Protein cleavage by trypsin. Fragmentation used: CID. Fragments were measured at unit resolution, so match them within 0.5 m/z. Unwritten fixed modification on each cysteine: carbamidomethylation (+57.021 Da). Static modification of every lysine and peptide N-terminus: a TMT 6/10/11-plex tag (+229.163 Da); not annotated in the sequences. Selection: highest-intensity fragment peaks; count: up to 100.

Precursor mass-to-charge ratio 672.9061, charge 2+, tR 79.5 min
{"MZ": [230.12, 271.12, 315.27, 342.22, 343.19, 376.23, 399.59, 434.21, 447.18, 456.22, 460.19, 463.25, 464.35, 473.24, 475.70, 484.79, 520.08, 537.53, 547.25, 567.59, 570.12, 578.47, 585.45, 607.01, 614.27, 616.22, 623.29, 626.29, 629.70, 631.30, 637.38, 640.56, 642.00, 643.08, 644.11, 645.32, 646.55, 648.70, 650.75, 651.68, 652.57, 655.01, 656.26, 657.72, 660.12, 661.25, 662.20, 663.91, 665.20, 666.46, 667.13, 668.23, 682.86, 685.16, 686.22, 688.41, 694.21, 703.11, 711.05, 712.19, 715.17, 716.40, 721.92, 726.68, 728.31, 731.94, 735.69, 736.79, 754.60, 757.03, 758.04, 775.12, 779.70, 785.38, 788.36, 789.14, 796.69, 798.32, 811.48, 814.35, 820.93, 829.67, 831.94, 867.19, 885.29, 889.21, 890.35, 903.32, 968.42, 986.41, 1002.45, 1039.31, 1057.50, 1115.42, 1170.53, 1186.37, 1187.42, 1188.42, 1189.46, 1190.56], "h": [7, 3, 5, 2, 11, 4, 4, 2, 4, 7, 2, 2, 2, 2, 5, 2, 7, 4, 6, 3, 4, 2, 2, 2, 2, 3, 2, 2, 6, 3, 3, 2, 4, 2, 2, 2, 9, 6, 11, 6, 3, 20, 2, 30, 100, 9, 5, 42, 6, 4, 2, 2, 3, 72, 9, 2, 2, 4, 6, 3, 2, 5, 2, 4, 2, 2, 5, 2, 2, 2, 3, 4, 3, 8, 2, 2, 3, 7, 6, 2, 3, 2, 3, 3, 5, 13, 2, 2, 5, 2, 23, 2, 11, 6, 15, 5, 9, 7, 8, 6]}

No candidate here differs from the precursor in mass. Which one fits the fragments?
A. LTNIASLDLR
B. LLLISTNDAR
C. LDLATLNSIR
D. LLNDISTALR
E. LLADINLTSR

Option D. The b and y ions that match come to 5 for A, 7 for B, 6 for C, 15 for D and 7 for E.

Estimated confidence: 99%
Fragment ions: a(1) (315.27), b(1) (343.19), b(2) (456.22), y(4) (460.19), y(5) (547.25), b(3) (570.12), y(6) (660.12), y(6) iso1 (661.25), p-H2O^2 (663.91), b(4) (685.16), b(4) iso1 (686.22), b(5) (798.32), b(6) (885.29), y(8) (889.21), y(8) iso1 (890.35), b(7)-H2O (968.42), b(7) (986.41), y(9) (1002.45), b(8) (1057.50), b(9) (1170.53)